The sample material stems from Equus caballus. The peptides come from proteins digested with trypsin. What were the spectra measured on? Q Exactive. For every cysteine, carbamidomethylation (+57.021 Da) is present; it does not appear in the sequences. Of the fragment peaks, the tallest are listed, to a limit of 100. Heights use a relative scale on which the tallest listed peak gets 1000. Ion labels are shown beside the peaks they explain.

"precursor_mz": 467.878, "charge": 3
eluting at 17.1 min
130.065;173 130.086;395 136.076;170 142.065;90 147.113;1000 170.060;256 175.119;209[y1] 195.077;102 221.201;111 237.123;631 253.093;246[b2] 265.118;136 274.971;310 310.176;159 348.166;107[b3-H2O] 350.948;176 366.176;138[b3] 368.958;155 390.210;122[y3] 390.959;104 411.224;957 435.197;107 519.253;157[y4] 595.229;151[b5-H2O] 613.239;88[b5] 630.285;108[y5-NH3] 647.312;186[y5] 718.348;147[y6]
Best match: HDLCSAAQENTR, 99%
Molecular formula: C54H88N20O22S
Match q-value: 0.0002
From protein: Stanniocalcin-2 (STC2, F6YPR7)
Neutral mass: 1400.612 Da